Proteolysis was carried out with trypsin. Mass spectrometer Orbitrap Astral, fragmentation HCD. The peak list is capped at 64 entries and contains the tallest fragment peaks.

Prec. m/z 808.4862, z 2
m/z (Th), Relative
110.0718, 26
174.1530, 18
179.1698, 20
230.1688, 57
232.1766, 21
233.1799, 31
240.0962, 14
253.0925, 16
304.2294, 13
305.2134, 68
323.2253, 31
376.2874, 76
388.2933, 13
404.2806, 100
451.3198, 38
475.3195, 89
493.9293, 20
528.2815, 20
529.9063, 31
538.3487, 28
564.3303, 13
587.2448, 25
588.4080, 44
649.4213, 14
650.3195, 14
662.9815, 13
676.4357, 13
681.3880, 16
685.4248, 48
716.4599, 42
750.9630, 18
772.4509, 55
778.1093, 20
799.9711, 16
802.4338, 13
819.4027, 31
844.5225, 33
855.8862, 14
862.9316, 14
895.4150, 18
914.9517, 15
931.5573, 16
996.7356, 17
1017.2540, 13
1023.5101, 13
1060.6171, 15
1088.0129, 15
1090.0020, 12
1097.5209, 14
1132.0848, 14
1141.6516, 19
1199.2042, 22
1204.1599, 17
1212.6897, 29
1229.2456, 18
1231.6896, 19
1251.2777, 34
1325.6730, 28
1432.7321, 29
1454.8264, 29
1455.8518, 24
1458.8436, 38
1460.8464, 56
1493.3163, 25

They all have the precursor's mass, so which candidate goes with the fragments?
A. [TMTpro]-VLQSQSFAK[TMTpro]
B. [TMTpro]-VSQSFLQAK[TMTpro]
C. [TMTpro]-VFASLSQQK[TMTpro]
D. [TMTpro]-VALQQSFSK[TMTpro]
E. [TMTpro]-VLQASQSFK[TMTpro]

D, peptide [TMTpro]-VALQQSFSK[TMTpro].

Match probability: 0.99
Fragment assignments: whole tag at 305.2134; a1 at 376.2874; b1 at 404.2806; y1 at 451.3198; b2 at 475.3195; y2 at 538.3487; b3 at 588.4080; y3 at 685.4248; b4 at 716.4599; y4 at 772.4509; parent-NH3^2+ at 799.9711; b5 at 844.5225; b6 at 931.5573; b7-H2O at 1060.6171; y7 at 1141.6516; y8 at 1212.6897